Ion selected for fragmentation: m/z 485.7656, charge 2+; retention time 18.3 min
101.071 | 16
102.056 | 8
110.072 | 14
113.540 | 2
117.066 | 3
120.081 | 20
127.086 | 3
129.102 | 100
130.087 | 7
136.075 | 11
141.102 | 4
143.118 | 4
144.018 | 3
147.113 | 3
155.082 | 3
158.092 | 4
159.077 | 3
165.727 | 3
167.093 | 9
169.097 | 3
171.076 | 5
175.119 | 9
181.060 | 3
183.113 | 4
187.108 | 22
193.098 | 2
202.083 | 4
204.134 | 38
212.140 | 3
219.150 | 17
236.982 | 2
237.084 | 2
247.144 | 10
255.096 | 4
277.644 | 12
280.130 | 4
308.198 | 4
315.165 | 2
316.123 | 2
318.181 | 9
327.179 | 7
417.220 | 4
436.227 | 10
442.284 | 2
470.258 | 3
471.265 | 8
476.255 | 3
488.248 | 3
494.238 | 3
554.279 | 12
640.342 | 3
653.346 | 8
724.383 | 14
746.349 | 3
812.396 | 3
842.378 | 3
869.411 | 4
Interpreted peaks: 101.071 Imm-Q; 110.072 Imm-H; 120.081 Imm-F; 158.092 y1-NH3; 175.119 y1; 219.150 a2; 247.144 b2; 277.644 y4++; 318.181 b3; 327.179 y5++; 436.227 y7++; 554.279 y4; 653.346 y5; 724.383 y6
Suggested sequence: VFAVH[Carbamidomethyl]QGR
ID confidence: 25%
Alternative assignments: another sequence or form [75%]

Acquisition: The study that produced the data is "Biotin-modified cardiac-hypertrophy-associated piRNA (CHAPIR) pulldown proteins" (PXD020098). The material is from Mus musculus. Sample details: material: cardiomyocytes; treatment: biotinylated CHAPIR piRNA pull-down; time: 48 h after transfection; extract: streptavidin bead pull-down, whole gel lane. Digestion protease: trypsin. For these measurements the instrument was Q Exactive.